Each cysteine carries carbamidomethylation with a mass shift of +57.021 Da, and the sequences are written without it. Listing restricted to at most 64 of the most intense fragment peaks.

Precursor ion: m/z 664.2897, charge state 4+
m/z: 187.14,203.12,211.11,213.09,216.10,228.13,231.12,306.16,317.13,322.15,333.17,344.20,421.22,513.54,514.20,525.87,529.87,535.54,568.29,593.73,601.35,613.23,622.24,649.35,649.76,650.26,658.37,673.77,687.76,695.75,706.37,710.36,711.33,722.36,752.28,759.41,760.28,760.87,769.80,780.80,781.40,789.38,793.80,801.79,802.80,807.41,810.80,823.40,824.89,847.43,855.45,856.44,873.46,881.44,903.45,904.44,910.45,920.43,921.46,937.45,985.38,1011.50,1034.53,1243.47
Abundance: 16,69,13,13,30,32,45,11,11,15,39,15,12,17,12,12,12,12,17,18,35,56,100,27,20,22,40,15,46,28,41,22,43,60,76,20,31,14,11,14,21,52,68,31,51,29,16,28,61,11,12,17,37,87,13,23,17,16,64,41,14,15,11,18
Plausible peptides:
1. VQHCHYCGGSGM[Oxidation]ETINTGPFVMR - toss-up
2. VQHCHYCGGSGMETINTGPFVM[Oxidation]R - toss-up
Too few site-determining ions to place the modification firmly.
Protein's organism: Homo sapiens
Measured neutral mass: 2653.130 Da
Matched peaks (top candidate):
y2: 306.16
y3++: 203.12
y5: 649.35
y6: 706.37
y7: 807.41
y8: 921.46
y9: 1034.53
y10++: 568.29
b2: 228.13
b7: 985.38
b10++: 593.73
b11: 1243.47
b11++: 622.24
b12++: 695.75
b13++: 760.28
b14++: 810.80
b17+++: 650.26
y8-H2O: 903.45
y8-NH3: 904.44
b2-NH3: 211.11
b11-H2O++: 613.23
b14-H2O++: 801.79
internal-PFV: 344.20

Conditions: Sample species: Homo sapiens. Spectrometer: Q Exactive.